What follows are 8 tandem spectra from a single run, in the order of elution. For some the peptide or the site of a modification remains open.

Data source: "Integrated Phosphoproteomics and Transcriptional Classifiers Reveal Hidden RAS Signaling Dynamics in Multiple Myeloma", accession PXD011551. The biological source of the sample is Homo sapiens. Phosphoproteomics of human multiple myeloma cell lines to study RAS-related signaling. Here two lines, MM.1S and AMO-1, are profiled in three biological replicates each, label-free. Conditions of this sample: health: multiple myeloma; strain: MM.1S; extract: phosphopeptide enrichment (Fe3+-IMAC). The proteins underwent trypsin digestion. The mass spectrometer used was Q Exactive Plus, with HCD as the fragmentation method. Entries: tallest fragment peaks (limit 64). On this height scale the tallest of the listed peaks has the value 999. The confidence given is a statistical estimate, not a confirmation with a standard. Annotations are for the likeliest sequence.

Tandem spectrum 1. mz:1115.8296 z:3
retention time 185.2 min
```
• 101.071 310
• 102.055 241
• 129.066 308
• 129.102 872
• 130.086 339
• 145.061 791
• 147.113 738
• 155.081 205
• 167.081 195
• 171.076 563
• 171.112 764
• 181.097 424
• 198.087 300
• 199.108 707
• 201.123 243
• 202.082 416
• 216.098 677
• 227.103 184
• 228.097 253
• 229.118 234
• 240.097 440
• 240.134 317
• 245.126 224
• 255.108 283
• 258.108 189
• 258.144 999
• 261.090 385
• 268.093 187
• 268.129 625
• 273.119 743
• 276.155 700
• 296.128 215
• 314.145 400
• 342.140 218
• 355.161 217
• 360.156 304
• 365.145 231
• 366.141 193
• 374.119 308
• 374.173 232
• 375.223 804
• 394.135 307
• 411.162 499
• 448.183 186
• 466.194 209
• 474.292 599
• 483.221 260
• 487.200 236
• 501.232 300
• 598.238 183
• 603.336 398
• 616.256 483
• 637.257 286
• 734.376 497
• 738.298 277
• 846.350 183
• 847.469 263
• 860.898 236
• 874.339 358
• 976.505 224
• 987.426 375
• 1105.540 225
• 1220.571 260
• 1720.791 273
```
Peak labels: 147.113 [y1+], 276.155 [y2+], 375.223 [y3+], 474.292 [y4+], 603.336 [y5+], 734.376 [y6+], 976.505 [y8+], 1105.540 [y9+], 1220.571 [y10+], 1720.791 [y15+], 860.898 [y15++], 145.061 [b2+], 216.098 [b3+], 273.119 [b4+], 129.102 [y1-H2O+], 130.086 [y1-NH3+], 258.144 [y2-H2O+], 198.087 [b3-H2O+], 255.108 [b4-H2O+], 342.140 [b5-H2O+], 245.126 [a4+], 129.066 [int. GA], 171.112 [int. PT-CO], 181.097 [int. PT-H2O], 199.108 [int. PT], 201.123 [int. EV-CO], 227.103 [int. PE], 229.118 [int. EV], 240.097 [int. EQ-H2O], 258.108 [int. EQ], 261.090 [int. ME], 360.156 [int. MEV], 374.119 [int. DEE], 374.173 [int. ELM], 487.200 [int. DEEL], 501.232 [int. PTSSQ], 616.256 [int. PTSSQD], 101.071 [imm Q], 102.055 [imm E]
Interpretation: SGAGSSPETKEQNS(ph)ALPTSSQDEELMEVVEK as its M+1 isotope [50%]; alternatively SGAGSS(ph)PETKEQNSALPTSSQDEELMEVVEK as its M+1 isotope [25%]; alternatively SGAGSSPET(ph)KEQNSALPTSSQDEELMEVVEK as its M+1 isotope [20%]
Protein's organism: Homo sapiens; Precursor neutral mass: 3344.467 Da (M+1 peak)

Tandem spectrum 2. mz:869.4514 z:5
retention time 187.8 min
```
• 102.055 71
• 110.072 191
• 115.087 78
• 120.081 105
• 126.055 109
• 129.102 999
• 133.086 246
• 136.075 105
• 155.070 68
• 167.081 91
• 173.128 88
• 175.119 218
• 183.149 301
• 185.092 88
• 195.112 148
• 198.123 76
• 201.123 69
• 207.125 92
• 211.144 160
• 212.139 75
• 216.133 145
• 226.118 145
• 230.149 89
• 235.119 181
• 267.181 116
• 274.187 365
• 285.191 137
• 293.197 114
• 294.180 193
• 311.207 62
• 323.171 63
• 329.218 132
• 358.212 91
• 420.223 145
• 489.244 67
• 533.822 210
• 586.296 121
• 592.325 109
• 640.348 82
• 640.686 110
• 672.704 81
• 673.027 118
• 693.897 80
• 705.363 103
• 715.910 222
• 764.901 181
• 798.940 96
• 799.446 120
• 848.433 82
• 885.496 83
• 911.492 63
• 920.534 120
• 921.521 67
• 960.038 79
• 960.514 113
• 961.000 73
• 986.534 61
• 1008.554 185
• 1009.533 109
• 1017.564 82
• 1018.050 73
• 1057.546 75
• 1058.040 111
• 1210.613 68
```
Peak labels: 175.119 [y1+], 274.187 [y2+], 533.822 [y9++], 764.901 [y13++], 230.149 [b2+], 329.218 [b3+], 920.534 [b8+], 715.910 [y13-H3PO4++], 1057.546 [y19-H3PO4++], 212.139 [b2-H2O+], 311.207 [b3-H2O+], 294.180 [int. PPV], 323.171 [int. PPQ], 358.212 [int. PLF], 420.223 [int. PPPQ], 592.325 [int. PLFPH], 102.055 [imm E], 110.072 [imm H], 120.081 [imm F], 1058.040 [y19-H3PO4++ M+1]
Interpretation: KTVPLFPHPPVPSLSTSESKPPPQPS(ph)PPTS(ph)PVRTPLEVR as its M+2 isotope [30%]; alternatively KTVPLFPHPPVPSLSTSES(ph)KPPPQPSPPTS(ph)PVRTPLEVR as its M+2 isotope [5%]; alternatively another sequence or form [65%]
Precursor neutral mass: 4342.221 Da (M+2 peak)

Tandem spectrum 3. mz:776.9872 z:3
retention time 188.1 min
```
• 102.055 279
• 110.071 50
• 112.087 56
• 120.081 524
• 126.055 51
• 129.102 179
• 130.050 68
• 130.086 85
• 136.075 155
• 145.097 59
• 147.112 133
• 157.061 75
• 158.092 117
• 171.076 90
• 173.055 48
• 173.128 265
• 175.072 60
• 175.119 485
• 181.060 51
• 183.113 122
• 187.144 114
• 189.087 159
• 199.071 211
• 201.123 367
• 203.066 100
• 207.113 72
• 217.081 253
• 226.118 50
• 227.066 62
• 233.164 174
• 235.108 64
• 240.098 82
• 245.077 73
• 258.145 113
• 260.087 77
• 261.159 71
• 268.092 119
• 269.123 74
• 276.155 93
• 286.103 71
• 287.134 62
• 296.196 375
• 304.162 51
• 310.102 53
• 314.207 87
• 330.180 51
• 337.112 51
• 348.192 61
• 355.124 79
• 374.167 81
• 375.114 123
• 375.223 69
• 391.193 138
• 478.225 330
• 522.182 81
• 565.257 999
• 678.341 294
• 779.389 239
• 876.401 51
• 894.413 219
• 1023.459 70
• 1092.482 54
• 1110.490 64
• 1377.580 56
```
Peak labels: 175.119 [y1+], 304.162 [y2+], 391.193 [y3+], 478.225 [y4+], 565.257 [y5+], 678.341 [y6+], 779.389 [y7+], 894.413 [y8+], 1023.459 [y9+], 1110.490 [y10+], 201.123 [b2+], 314.207 [b3+], 158.092 [y1-NH3+], 287.134 [y2-NH3+], 374.167 [y3-NH3+], 876.401 [y8-H2O+], 1092.482 [y10-H2O+], 183.113 [b2-H2O+], 296.196 [b3-H2O+], 173.128 [a2+], 157.061 [int. SS-H2O], 173.055 [int. DG], 175.072 [int. SS], 189.087 [int. SE-CO], 199.071 [int. SE-H2O], 203.066 [int. SD], 207.113 [int. FS-CO], 217.081 [int. SE], 227.066 [int. ED-H2O], 233.164 [int. LF-CO], 235.108 [int. FS], 245.077 [int. ED], 260.087 [int. SDG], 261.159 [int. LF], 330.180 [int. SLF-H2O], 348.192 [int. SLF], 375.114 [int. SDGD], 102.055 [imm E], 112.087 [imm R-NH3], 120.081 [imm F]
Interpretation: LSLFSDGDS(ph)SESEDTLSSSER as its M+1 isotope [35%]; alternatively LSLFSDGDSS(ph)ESEDTLSSSER as its M+1 isotope [35%]; alternatively LSLFS(ph)DGDSSESEDTLSSSER as its M+1 isotope [15%]; alternatively LSLFSDGDSSES(ph)EDTLSSSER as its M+1 isotope [10%]
Protein's organism: Homo sapiens; Precursor neutral mass: 2327.940 Da (M+1 peak)

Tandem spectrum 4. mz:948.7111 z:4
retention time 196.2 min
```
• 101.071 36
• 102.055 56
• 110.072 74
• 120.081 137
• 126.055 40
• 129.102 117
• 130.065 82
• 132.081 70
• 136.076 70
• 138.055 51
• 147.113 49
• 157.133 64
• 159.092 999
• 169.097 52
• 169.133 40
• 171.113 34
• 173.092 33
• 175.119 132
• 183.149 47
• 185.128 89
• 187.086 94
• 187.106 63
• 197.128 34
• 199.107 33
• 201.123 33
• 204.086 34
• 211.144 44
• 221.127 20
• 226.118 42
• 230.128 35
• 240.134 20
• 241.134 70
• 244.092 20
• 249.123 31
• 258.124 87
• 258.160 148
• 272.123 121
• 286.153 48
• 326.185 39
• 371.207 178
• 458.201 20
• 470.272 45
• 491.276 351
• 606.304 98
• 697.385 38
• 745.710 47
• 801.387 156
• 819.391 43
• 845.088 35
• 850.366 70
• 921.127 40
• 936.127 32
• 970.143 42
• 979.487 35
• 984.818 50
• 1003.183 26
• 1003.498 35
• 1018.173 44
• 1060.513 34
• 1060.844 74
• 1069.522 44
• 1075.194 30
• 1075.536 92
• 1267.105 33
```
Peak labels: 175.119 [y1+], 491.276 [y4+], 606.304 [y5+], 850.366 [y7+], 801.387 [y14++], 1267.105 [y22++], 185.128 [b2+], 371.207 [b3+], 470.272 [b4+], 157.133 [a2+], 169.097 [int. PA], 171.113 [int. TP-CO], 173.092 [int. TA], 183.149 [int. PL-CO], 199.107 [int. TP], 211.144 [int. PL], 221.127 [int. FT-CO], 230.128 [int. AW-CO], 249.123 [int. FT], 258.124 [int. AW], 258.160 [int. WV-CO], 272.123 [int. VGD], 286.153 [int. WV], 458.201 [int. WVGD], 101.071 [imm Q], 102.055 [imm E], 120.081 [imm F], 159.092 [imm W]
Interpretation: LAWVGDVFTATPAEPRPLTS(ph)PLRQAADEDDKGMR as its M+1 isotope [55%]; alternatively LAWVGDVFTAT(ph)PAEPRPLTSPLRQAADEDDKGMR as its M+1 isotope [25%]; alternatively LAWVGDVFTATPAEPRPLT(ph)SPLRQAADEDDKGMR as its M+1 isotope [5%]; alternatively another sequence or form [15%]
Protein's organism: Homo sapiens; Precursor neutral mass: 3790.815 Da (M+1 peak)

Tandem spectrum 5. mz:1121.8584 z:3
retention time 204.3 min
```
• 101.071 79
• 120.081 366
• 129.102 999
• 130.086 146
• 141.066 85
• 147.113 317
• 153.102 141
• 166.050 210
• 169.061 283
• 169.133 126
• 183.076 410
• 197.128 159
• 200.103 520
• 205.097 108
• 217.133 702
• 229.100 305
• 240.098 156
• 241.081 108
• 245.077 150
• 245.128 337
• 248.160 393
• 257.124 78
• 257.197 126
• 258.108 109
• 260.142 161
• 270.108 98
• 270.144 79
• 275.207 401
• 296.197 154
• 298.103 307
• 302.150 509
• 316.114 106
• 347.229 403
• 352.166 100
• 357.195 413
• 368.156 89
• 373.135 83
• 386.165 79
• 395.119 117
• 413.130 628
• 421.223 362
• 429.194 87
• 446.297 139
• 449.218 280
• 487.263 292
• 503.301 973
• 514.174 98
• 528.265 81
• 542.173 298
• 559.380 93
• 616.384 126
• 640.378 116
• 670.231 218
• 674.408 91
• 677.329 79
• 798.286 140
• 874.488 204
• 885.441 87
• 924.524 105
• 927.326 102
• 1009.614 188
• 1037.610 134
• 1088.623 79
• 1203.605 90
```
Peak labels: 147.113 [y1+], 275.207 [y2+], 503.301 [y4+], 616.384 [y5+], 200.103 [b2+], 129.102 [y1-H2O+], 130.086 [y1-NH3+], 257.197 [y2-H2O+], 183.076 [b2-NH3+], 296.197 [int. PVV], 298.103 [int. DAE-H2O], 302.150 [int. PFG], 316.114 [int. DAE], 352.166 [int. FGF], 357.195 [int. PMK], 449.218 [int. PFGF], 677.329 [int. PFGFID], 101.071 [imm Q], 120.081 [imm F]
Interpretation: AQPFGFIDS(ph)DTDAEEERIPAT(ph)PVVIPMKK as its M+2 isotope [35%]; alternatively AQPFGFIDSDT(ph)DAEEERIPAT(ph)PVVIPMKK as its M+2 isotope [10%]; alternatively AQPFGFIDS(ph)DT(ph)DAEEERIPATPVVIPMKK as its M+2 isotope [10%]; alternatively another sequence or form [45%]
Precursor neutral mass: 3362.553 Da (M+2 peak)

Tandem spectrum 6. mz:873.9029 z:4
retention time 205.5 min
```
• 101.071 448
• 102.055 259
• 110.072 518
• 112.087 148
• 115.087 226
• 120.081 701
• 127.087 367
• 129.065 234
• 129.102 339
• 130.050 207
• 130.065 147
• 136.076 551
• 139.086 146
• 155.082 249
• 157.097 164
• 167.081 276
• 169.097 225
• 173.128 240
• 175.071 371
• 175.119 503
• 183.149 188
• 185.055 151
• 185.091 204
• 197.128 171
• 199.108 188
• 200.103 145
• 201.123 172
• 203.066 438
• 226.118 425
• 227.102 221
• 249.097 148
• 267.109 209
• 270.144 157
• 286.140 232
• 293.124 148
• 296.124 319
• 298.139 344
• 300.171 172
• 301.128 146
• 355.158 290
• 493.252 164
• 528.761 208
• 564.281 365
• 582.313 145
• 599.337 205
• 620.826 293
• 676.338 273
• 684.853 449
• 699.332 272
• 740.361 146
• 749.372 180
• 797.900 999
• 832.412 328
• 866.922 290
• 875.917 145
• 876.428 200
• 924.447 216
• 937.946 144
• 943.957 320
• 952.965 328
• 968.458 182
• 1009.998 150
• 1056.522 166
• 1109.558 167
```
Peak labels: 175.119 [y1+], 599.337 [y6+], 300.171 [y6++], 1056.522 [y11+], 528.761 [y11++], 564.281 [y12++], 620.826 [y13++], 684.853 [y14++], 749.372 [y15++], 797.900 [y16++], 203.066 [b2+], 582.313 [y6-NH3+], 968.458 [y10-NH3+], 676.338 [y14-NH3++], 740.361 [y15-H2O++], 832.412 [y17-H3PO4++], 875.917 [y18-H3PO4++], 924.447 [y19-H3PO4++], 952.965 [y20-H3PO4++], 185.055 [b2-H2O+], 298.139 [b3-H2O+], 355.158 [b4-H2O+], 175.071 [a2+], 127.087 [int. GP-CO], 129.065 [int. AG], 155.082 [int. GP], 157.097 [int. PS-CO], 167.081 [int. PS-H2O], 173.128 [int. SL-CO], 185.091 [int. PS], 199.108 [int. PE-CO], 200.103 [int. AQ], 201.123 [int. SL], 227.102 [int. PE], 249.097 [int. EH-H2O], 267.109 [int. EH], 286.140 [int. LGD], 301.128 [int. HY], 101.071 [imm Q], 102.055 [imm E], 110.072 [imm H], 112.087 [imm R-NH3], 120.081 [imm F], 136.076 [imm Y]
Interpretation: DSLGDFIEHYAQLGPSS(ph)PEQLAAGAEEGGGPRR as its M+1 isotope [85%]; alternatively another sequence or form [15%]
Calculated mass: 3490.5791 Da; Protein's organism: Homo sapiens; Precursor neutral mass: 3491.582 Da (M+1 peak); Order not fixed by the main ion series: D1-S2, L3-S17, A23-E27, G28-R32

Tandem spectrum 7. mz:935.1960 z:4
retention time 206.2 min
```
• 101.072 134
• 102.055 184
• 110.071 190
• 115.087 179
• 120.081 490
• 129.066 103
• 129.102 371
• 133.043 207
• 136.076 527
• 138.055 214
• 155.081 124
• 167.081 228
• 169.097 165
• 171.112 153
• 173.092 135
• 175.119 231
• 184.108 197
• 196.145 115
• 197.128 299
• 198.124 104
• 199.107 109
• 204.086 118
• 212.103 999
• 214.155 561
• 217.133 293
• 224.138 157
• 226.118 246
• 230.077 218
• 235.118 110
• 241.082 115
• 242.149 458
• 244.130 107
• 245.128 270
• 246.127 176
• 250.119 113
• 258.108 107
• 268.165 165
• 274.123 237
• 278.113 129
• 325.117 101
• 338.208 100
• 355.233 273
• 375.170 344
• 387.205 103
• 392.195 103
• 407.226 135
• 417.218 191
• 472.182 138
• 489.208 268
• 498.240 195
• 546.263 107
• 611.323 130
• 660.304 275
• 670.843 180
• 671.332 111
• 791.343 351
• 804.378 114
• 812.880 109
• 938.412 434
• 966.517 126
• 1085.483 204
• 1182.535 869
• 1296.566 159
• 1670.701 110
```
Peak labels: 175.119 [y1+], 417.218 [y3+], 546.263 [y4+], 660.304 [y5+], 791.343 [y6+], 938.412 [y7+], 1085.483 [y8+], 1182.535 [y9+], 1296.566 [y10+], 242.149 [b2+], 355.233 [b3+], 812.880 [b14++], 224.138 [b2-H2O+], 338.208 [b3-NH3+], 498.240 [b4-NH3+], 611.323 [b5-NH3+], 101.072 [a1+], 214.155 [a2+], 155.081 [int. AT-H2O], 169.097 [int. AP], 171.112 [int. AV], 173.092 [int. AT], 184.108 [int. PN-CO], 199.107 [int. TP], 212.103 [int. PN], 217.133 [int. PF-CO], 226.118 [int. AAT-H2O], 235.118 [int. PH], 244.130 [int. AAT], 245.128 [int. PF], 246.127 [int. IC(cam)-CO], 250.119 [int. NY-CO], 258.108 [int. QE], 268.165 [int. PAV], 274.123 [int. IC(cam)], 278.113 [int. NY], 387.205 [int. LIC(cam)], 392.195 [int. PFF], 489.208 [int. PNYN], 102.055 [imm E], 110.071 [imm H], 120.081 [imm F], 133.043 [imm C(cam)], 136.076 [imm Y]
Interpretation: QLIC(cam)LVQEPHS(ph)APAVVAATPNYNPFFMNEQNR as its M+2 isotope [80%]; alternatively QLIC(cam)LVQEPHSAPAVVAAT(ph)PNYNPFFMNEQNR as its M+2 isotope [5%]; alternatively another sequence or form [15%]
Protein's organism: Homo sapiens; Precursor neutral mass: 3736.755 Da (M+2 peak)

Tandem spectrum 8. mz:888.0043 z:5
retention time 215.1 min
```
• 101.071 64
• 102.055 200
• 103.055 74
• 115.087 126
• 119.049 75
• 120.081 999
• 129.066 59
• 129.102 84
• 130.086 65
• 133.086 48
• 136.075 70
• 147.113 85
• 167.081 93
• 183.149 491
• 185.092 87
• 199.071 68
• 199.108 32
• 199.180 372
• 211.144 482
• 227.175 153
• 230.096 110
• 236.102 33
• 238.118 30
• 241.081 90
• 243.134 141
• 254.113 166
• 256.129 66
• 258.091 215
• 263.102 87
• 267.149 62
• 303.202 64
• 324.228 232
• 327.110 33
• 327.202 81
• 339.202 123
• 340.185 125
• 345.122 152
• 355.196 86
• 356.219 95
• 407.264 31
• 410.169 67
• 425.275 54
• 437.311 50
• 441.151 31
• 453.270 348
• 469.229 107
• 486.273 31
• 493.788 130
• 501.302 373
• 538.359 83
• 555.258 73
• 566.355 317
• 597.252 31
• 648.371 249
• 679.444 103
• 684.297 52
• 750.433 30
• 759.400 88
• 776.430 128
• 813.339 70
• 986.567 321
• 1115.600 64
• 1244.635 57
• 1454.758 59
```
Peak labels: 147.113 [y1+], 303.202 [y3+], 501.302 [y5+], 648.371 [y6+], 776.430 [y7+], 986.567 [y9+], 493.788 [y9++], 1115.600 [y10+], 227.175 [b2+], 324.228 [b3+], 437.311 [b4+], 679.444 [b6+], 129.102 [y1-H2O+], 130.086 [y1-NH3+], 759.400 [y7-NH3+], 199.180 [a2+], 183.149 [int. IP-CO], 199.108 [int. PT], 211.144 [int. IP], 230.096 [int. PC(cam)-CO], 238.118 [int. PTG-H2O], 243.134 [int. LE], 256.129 [int. PTG], 258.091 [int. PC(cam)], 263.102 [int. FD], 339.202 [int. PLQ], 340.185 [int. ELP], 355.196 [int. PTGV], 356.219 [int. LLE], 410.169 [int. FFD], 453.270 [int. PLLE], 469.229 [int. PLEE], 486.273 [int. PLQF], 566.355 [int. PLLEL], 101.071 [imm Q], 102.055 [imm E], 120.081 [imm F]
Interpretation: IIPLLELPS(ph)VSEDDSEEEFFDAPC(cam)S(ph)PLEEPLQFPTGVK as its M+2 isotope [45%]; alternatively IIPLLELPSVS(ph)EDDSEEEFFDAPC(cam)S(ph)PLEEPLQFPTGVK as its M+2 isotope [20%]; alternatively IIPLLELPSVSEDDS(ph)EEEFFDAPC(cam)S(ph)PLEEPLQFPTGVK as its M+2 isotope [15%]; alternatively another sequence or form [20%]
Precursor neutral mass: 4434.985 Da (M+2 peak)